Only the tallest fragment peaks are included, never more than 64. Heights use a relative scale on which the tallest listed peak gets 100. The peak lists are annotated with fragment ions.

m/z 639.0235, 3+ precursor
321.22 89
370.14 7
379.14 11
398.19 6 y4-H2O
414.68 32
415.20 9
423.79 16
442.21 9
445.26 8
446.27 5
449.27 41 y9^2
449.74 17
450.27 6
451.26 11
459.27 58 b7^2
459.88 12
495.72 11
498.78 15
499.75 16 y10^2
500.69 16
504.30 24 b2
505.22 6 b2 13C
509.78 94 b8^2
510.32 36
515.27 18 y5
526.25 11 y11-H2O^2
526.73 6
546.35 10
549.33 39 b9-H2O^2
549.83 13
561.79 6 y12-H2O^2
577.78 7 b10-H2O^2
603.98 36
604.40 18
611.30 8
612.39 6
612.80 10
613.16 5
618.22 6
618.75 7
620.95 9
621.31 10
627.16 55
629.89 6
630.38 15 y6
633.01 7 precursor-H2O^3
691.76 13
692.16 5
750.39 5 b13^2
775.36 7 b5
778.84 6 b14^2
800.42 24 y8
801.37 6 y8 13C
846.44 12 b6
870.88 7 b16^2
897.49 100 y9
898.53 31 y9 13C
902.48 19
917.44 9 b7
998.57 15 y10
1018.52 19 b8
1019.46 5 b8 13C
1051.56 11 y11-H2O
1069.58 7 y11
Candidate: [TMTpro]-AQPSSAATPGLDVGALR
Est. probability: 0.99
Modifications: a TMTpro tag on the N-terminus | Precursor mass error: -0.4 ppm | Share of listed intensity explained: 53% | Bond coverage: 11 of 16 | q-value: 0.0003 | Protein: AAA+ ATPase domain-containing protein (KY5_6468c, A0A291QJ01) | Location: 396-412 | Organism: Streptomyces formicae | Precursor neutral mass: 1914.049 Da | Residues the ladder does not order: A1-Q2, P3-S5, G10-L11, A15-L16

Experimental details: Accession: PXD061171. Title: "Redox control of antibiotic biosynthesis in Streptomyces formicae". Derived from Streptomyces formicae. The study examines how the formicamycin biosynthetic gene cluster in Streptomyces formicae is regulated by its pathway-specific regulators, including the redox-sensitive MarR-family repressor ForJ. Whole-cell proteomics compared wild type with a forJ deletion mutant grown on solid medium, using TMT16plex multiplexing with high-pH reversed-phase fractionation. Recorded for this sample: material: whole-cell biomass; medium: SFM agar; time: 5 days growth. The proteins had been digested by trypsin. The peptide ions were fragmented by CID; the mass spectrometer was Orbitrap Eclipse. Fragments were measured at unit resolution, so match them within 0.5 m/z.